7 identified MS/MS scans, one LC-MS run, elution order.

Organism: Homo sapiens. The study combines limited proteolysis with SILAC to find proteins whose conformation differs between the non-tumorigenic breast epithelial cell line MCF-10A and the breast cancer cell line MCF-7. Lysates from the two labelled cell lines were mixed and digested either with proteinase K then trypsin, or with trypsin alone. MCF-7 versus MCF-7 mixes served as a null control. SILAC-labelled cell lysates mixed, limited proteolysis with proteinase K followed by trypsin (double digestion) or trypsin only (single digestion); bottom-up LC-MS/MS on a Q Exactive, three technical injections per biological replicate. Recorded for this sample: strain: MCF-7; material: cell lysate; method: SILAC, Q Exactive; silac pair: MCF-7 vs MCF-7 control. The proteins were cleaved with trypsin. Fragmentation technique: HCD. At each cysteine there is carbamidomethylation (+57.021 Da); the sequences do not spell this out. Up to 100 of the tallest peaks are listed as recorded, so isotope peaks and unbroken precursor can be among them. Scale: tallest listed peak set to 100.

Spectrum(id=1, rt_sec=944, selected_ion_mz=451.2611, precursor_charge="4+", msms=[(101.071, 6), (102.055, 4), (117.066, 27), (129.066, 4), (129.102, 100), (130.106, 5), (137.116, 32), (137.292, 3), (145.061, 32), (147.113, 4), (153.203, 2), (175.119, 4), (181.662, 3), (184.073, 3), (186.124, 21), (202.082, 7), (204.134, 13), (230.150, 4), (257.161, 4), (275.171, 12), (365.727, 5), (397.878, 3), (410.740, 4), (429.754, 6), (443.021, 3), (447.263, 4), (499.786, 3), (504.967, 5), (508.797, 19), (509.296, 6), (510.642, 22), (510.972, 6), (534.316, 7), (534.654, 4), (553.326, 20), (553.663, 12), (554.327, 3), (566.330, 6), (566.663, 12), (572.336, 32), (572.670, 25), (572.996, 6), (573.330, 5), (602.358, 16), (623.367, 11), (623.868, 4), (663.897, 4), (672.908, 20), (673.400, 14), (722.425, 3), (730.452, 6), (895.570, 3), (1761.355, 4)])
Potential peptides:
1. SGGAGKVTKSAQKAQKAGK: 99%
Source protein: Elongation factor 1-alpha 2 (EEF1A2, Q05639) | Precursor neutral mass: 1801.015 Da
Fragment assignments: 147.11 = y1; 204.13 = y2; 275.17 = y3; 602.36 = y6; 730.45 = y7; 365.73 = y7^2+; 429.75 = y8^2+; 508.80 = y10^2+; 623.37 = y12^2+; 672.91 = y13^2+; 510.64 = y15^3+; 534.32 = y16^3+; 553.33 = y17^3+; 572.34 = y18^3+; 145.06 = b2; 202.08 = b3; 129.10 = y1-18; 186.12 = y2-18; 257.16 = y3-18; 499.79 = y10-18^2+; 663.90 = y13-18^2+; 184.07 = b3-18; 117.07 = a2; 129.07 = int(GA); 230.15 = int(TK); 101.07 = imm(Q); 130.11 = y1-18 iso1; 509.30 = y10^2+ iso1; 510.97 = y15^3+ iso1; 534.65 = y16^3+ iso1; 553.66 = y17^3+ iso1; 572.67 = y18^3+ iso1; 623.87 = y12^2+ iso1

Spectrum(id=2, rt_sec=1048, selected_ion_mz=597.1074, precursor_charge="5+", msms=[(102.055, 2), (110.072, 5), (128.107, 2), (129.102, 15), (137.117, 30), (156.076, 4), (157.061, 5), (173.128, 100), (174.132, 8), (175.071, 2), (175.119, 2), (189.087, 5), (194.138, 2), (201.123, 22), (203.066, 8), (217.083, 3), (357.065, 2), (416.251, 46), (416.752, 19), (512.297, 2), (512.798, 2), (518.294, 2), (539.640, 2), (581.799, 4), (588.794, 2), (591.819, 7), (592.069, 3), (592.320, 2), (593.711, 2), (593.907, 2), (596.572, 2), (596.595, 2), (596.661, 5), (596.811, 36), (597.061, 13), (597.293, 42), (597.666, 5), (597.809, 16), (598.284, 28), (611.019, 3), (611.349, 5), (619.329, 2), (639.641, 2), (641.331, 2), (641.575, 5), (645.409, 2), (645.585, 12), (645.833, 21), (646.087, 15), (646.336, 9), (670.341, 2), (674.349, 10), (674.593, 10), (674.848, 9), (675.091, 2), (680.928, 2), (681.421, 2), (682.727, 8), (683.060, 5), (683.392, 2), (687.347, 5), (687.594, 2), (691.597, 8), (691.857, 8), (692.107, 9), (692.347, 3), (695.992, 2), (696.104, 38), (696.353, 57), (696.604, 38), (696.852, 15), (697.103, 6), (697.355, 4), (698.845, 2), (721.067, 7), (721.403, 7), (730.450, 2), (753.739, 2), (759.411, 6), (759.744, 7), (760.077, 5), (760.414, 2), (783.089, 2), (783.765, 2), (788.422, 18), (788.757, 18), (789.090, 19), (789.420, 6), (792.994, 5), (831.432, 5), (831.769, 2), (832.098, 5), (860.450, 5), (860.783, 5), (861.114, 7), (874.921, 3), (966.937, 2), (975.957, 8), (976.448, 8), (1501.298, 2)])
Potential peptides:
1. SLSDSESDDSKSKKKRDAADKPRGFAR: 90%
Source protein: Chromobox protein homolog 3 (CBX3, Q13185) | Precursor neutral mass: 2980.501 Da
Fragment assignments: 175.12 = y1; 416.25 = y7^2+; 611.02 = y16^3+; 682.73 = y18^3+; 721.07 = y19^3+; 759.41 = y20^3+; 788.42 = y21^3+; 831.43 = y22^3+; 860.45 = y23^3+; 201.12 = b2; 173.13 = a2; 102.06 = imm(E); 174.13 = a2 iso1; 416.75 = y7^2+ iso1; 611.35 = y16^3+ iso1; 683.06 = y18^3+ iso1; 683.39 = y18^3+ iso2; 721.40 = y19^3+ iso1; 759.74 = y20^3+ iso1; 760.08 = y20^3+ iso2; 760.41 = y20^3+ iso3; 788.76 = y21^3+ iso1; 789.09 = y21^3+ iso2; 789.42 = y21^3+ iso3; 831.77 = y22^3+ iso1; 832.10 = y22^3+ iso2; 860.78 = y23^3+ iso1; 861.11 = y23^3+ iso2

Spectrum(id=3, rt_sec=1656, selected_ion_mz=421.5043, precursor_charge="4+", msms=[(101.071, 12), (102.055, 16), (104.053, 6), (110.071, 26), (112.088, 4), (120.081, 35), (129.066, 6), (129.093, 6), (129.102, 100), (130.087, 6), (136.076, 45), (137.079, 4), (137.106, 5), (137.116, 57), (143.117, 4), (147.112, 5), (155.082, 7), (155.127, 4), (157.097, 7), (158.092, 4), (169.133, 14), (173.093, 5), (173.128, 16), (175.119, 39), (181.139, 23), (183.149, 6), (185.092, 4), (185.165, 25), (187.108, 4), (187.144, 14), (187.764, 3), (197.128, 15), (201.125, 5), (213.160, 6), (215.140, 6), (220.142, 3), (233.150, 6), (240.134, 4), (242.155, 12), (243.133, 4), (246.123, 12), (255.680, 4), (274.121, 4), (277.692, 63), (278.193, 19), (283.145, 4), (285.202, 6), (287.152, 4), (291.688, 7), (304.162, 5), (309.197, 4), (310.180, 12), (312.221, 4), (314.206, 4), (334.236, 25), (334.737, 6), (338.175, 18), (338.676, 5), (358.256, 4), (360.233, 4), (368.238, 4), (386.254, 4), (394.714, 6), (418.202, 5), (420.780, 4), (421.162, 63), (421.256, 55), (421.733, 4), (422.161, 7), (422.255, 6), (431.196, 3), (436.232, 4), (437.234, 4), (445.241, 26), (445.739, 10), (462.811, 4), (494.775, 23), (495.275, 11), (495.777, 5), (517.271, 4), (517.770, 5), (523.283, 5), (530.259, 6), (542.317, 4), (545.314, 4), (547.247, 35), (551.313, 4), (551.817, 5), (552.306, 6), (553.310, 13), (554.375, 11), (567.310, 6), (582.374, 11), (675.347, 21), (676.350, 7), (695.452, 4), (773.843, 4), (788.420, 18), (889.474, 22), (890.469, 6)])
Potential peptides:
1. RKTPVIVTLKENER: 99%
Source protein: Hypoxia up-regulated protein 1 (HYOU1, Q9Y4L1) | Precursor neutral mass: 1681.988 Da
Fragment assignments: 175.12 = y1; 304.16 = y2; 418.20 = y3; 547.25 = y4; 675.35 = y5; 338.18 = y5^2+; 788.42 = y6; 394.71 = y6^2+; 889.47 = y7; 445.24 = y7^2+; 494.78 = y8^2+; 551.31 = y9^2+; 285.20 = b2; 386.25 = b3; 242.16 = b4^2+; 582.37 = b5; 291.69 = b5^2+; 695.45 = b6; 158.09 = y1-17; 436.23 = y7-18^2+; 542.32 = y9-18^2+; 368.24 = b3-18; 233.15 = b4-18^2+; 358.26 = a3; 554.38 = a5; 314.21 = int(IVT); 102.06 = imm(E); 112.09 = imm(R-17); 338.68 = y5^2+ iso1; 445.74 = y7^2+ iso1; 495.28 = y8^2+ iso1; 495.78 = y8^2+ iso2; 551.82 = y9^2+ iso1; 676.35 = y5 iso1

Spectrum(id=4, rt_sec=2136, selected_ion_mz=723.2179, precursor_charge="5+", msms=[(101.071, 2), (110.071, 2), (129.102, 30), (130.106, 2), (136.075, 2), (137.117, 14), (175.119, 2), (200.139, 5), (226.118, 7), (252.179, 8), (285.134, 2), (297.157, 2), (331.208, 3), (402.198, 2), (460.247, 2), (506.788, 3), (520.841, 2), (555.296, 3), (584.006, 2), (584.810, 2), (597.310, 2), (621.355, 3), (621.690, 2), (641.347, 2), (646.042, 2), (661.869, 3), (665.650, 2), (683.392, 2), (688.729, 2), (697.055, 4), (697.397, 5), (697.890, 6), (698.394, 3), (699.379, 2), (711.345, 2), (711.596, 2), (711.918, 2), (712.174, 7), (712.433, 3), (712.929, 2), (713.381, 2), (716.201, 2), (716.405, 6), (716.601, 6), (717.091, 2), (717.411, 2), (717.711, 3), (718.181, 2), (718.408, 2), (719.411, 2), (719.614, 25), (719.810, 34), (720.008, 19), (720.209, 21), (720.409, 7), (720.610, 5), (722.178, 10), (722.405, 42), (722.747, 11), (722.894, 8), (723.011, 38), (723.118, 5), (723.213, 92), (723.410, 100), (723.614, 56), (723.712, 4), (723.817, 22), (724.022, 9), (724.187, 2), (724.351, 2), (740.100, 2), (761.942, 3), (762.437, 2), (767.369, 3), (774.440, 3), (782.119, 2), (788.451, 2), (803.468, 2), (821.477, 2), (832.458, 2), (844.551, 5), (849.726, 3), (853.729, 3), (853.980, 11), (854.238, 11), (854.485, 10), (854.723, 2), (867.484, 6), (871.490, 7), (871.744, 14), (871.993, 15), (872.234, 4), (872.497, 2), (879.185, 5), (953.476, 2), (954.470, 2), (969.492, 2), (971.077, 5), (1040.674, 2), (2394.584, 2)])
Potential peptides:
1. KASDVHEVRKVLGEKGKNIKIISKIENHEGVR selected as M+1: 85%
Source protein: Pyruvate kinase PKM (PKM, P14618) | Precursor neutral mass: 3611.053 Da (M+1 peak)
Fragment assignments: 175.12 = y1; 331.21 = y3; 460.25 = y4; 597.31 = y5; 711.35 = y6; 953.48 = y8; 584.81 = y10^2+; 641.35 = y11^2+; 697.89 = y12^2+; 761.94 = y13^2+; 584.01 = y15^3+; 697.40 = y31^5+; 200.14 = b2; 402.20 = b4; 767.37 = b7; 867.48 = b16^2+; 621.36 = b17^3+; 697.06 = b19^3+; 719.41 = precursor-18^5+; 719.61 = precursor-17^5+; 723.01 = precursor^5+; 110.07 = imm(H); 621.69 = b17^3+ iso1; 698.39 = y12^2+ iso1; 719.81 = precursor-17^5+ iso1; 720.01 = precursor-17^5+ iso2; 720.21 = precursor-17^5+ iso3; 723.21 = precursor^5+ iso1; 723.41 = precursor^5+ iso2; 723.61 = precursor^5+ iso3; 762.44 = y13^2+ iso1

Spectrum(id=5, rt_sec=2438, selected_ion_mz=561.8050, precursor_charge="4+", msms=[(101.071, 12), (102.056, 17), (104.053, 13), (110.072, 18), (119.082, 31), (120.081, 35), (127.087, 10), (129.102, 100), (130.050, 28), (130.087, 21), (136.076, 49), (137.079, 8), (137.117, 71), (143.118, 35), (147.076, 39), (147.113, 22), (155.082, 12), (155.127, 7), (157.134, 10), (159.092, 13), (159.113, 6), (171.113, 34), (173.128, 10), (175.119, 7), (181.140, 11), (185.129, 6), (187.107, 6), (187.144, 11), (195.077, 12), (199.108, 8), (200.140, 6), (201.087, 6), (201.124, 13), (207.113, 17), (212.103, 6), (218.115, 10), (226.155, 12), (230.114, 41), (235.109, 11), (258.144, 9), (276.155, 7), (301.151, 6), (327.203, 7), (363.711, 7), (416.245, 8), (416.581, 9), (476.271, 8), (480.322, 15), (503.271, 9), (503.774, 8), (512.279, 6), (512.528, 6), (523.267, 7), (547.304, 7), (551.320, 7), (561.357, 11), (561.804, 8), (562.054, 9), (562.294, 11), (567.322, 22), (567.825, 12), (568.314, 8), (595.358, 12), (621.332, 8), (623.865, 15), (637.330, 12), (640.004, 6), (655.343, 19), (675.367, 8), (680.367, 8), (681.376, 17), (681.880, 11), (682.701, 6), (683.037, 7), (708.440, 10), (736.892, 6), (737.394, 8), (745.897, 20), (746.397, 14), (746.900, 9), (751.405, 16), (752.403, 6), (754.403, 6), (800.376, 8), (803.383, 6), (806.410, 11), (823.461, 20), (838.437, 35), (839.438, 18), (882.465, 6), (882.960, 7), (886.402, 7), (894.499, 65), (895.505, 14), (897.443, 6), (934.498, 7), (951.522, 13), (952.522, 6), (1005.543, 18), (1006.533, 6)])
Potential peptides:
1. TPKGPSSVEDIKAKMQASIEK: 99%
Source protein: Nucleophosmin (NPM1, P06748) | Precursor neutral mass: 2243.191 Da
Fragment assignments: 147.11 = y1; 276.16 = y2; 476.27 = y4; 547.30 = y5; 675.37 = y6; 806.41 = y7; 934.50 = y8; 1005.54 = y9; 503.27 = y9^2+; 567.32 = y10^2+; 623.87 = y11^2+; 416.25 = y11^3+; 681.38 = y12^2+; 745.90 = y13^2+; 882.47 = y16^2+; 640.00 = y18^3+; 682.70 = y19^3+; 512.28 = y19^4+; 199.11 = b2; 327.20 = b3; 568.31 = b6; 655.34 = b7; 754.40 = b8; 129.10 = y1-18; 130.09 = y1-17; 258.14 = y2-18; 736.89 = y13-18^2+; 637.33 = b7-18; 171.11 = a2; 561.80 = precursor^4+; 101.07 = imm(Q); 102.06 = imm(E); 104.05 = imm(M); 416.58 = y11^3+ iso1; 503.77 = y9^2+ iso1; 512.53 = y19^4+ iso1; 562.05 = precursor^4+ iso1; 567.83 = y10^2+ iso1; 681.88 = y12^2+ iso1; 683.04 = y19^3+ iso1; 737.39 = y13-18^2+ iso1; 746.40 = y13^2+ iso1; 746.90 = y13^2+ iso2; 882.96 = y16^2+ iso1

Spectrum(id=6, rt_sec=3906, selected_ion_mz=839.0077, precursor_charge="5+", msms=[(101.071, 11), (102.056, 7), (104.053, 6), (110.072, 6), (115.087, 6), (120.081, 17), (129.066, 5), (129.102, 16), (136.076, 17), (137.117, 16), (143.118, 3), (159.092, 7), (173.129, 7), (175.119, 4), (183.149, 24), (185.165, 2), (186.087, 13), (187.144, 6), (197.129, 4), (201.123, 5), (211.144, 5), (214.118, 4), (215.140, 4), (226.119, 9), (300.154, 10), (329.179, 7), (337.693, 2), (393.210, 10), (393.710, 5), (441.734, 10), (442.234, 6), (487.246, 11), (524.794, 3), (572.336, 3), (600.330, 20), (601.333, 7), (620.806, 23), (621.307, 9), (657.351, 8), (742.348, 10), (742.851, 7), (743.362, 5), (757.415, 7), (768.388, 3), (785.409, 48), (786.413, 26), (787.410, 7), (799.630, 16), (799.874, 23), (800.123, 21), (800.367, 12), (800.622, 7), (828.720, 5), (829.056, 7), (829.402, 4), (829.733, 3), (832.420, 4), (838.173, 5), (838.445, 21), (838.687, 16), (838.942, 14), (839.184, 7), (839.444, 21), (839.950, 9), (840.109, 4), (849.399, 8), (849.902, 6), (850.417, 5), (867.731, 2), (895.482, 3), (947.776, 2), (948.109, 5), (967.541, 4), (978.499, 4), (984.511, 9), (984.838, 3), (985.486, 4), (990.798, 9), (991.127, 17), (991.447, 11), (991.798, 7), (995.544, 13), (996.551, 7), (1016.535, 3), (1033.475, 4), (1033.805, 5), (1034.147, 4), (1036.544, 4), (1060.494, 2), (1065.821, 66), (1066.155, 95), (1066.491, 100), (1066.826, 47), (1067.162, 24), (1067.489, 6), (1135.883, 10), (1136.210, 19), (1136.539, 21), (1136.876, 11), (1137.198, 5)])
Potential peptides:
1. RAMAGLGQPLPQEELDAMIREADVDQDGRVNYEEFAR selected as M+1: 85%
Source protein: Calmodulin-like protein 5 (CALML5, Q9NZT1) | Precursor neutral mass: 4190.002 Da (M+1 peak)
Fragment assignments: 175.12 = y1; 620.81 = y10^2+; 742.35 = y12^2+; 799.87 = y13^2+; 849.40 = y14^2+; 828.72 = y21^3+; 947.78 = y24^3+; 990.80 = y25^3+; 1033.48 = y26^3+; 1065.82 = y27^3+; 1135.88 = y29^3+; 487.25 = b5; 600.33 = b6; 657.35 = b7; 329.18 = b7^2+; 785.41 = b8; 393.21 = b8^2+; 441.73 = b9^2+; 995.54 = b10; 768.39 = b8-17; 572.34 = a6; 757.42 = a8; 129.07 = int(AG); 183.15 = int(PL-28); 186.09 = int(GQ); 211.14 = int(PL); 214.12 = int(VN); 226.12 = int(QP); 300.15 = int(LDA); 101.07 = imm(Q); 102.06 = imm(E); 104.05 = imm(M); 120.08 = imm(F); 136.08 = imm(Y); 393.71 = b8^2+ iso1; 442.23 = b9^2+ iso1; 601.33 = b6 iso1; 621.31 = y10^2+ iso1; 742.85 = y12^2+ iso1; 786.41 = b8 iso1; 787.41 = b8 iso2; 829.06 = y21^3+ iso1; 849.90 = y14^2+ iso1; 948.11 = y24^3+ iso1; 991.13 = y25^3+ iso1; 996.55 = b10 iso1; 1033.81 = y26^3+ iso1; 1034.15 = y26^3+ iso2; 1066.16 = y27^3+ iso1; 1066.49 = y27^3+ iso2; 1066.83 = y27^3+ iso3; 1136.21 = y29^3+ iso1; 1136.54 = y29^3+ iso2; 1136.88 = y29^3+ iso3

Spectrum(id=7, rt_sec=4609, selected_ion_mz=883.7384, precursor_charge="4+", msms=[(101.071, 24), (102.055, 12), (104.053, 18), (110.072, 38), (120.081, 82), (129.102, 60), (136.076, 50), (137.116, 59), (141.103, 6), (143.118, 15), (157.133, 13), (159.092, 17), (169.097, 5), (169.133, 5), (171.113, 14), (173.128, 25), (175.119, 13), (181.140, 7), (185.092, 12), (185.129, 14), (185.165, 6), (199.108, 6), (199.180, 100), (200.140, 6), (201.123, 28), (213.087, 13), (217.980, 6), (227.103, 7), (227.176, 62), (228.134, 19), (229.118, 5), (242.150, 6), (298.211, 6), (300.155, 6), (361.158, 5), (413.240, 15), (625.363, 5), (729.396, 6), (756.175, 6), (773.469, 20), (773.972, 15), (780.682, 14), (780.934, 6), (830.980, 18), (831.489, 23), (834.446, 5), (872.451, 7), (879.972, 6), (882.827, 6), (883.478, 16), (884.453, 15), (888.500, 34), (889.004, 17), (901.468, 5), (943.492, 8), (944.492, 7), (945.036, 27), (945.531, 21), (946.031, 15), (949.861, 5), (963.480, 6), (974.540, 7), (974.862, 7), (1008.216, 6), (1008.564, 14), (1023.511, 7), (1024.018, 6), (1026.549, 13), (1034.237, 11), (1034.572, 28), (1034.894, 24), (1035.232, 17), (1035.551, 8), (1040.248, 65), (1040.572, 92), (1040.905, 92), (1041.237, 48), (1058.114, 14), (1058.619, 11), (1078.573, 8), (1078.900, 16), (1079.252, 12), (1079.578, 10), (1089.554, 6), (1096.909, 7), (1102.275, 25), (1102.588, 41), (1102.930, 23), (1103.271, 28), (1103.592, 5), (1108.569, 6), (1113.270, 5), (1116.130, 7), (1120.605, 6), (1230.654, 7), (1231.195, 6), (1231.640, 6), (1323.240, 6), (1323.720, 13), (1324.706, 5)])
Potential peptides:
1. LLADPTGAFGKETDLLLDDSLVSIFGNRRLKR selected as M+1: 90%
Source protein: Peroxiredoxin-5, mitochondrial (PRDX5, P30044) | Precursor neutral mass: 3530.924 Da (M+1 peak)
Fragment assignments: 175.12 = y1; 773.47 = y13^2+; 830.98 = y14^2+; 888.50 = y15^2+; 945.04 = y16^2+; 1058.11 = y18^2+; 1323.24 = y23^2+; 1040.25 = y28^3+; 1078.57 = y29^3+; 1102.28 = y30^3+; 227.18 = b2; 298.21 = b3; 413.24 = b4; 943.49 = b10; 200.14 = y3-17^2+; 879.97 = y15-17^2+; 199.18 = a2; 300.16 = int(LAD); 102.06 = imm(E); 120.08 = imm(F); 773.97 = y13^2+ iso1; 889.00 = y15^2+ iso1; 944.49 = b10 iso1; 945.53 = y16^2+ iso1; 946.03 = y16^2+ iso2; 1058.62 = y18^2+ iso1; 1078.90 = y29^3+ iso1